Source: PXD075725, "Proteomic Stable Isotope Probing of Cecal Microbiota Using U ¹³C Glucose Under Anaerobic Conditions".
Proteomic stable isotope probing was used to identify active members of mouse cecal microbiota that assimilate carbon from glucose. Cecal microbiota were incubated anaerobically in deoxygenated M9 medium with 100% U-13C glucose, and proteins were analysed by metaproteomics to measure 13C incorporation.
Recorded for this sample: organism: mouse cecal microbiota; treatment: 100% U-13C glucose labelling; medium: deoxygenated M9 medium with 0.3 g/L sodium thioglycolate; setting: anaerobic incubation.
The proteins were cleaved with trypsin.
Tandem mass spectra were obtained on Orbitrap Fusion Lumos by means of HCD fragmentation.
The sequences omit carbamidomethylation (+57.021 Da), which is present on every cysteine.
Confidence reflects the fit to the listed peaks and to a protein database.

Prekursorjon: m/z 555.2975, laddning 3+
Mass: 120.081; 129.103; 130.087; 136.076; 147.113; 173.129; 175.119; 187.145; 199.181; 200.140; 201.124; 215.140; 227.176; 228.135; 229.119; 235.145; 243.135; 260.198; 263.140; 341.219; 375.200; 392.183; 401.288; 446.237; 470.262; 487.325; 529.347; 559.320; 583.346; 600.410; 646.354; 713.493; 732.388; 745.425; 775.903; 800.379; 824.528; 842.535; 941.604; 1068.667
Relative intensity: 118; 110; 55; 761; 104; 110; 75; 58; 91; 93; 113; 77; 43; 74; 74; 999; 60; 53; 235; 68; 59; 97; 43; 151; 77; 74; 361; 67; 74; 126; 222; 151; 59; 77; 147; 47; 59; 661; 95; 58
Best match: LSEEDFALLKEIEK
Posterior probability: 0.60
Other contenders: nothing close
Measured neutral mass: 1662.871 Da
Marked peaks:
147.113 → y1
732.388 → y12^2+
775.903 → y13^2+
201.124 → b2
129.103 → y1-H2O
130.087 → y1-NH3
173.129 → a2
120.081 → Imm-F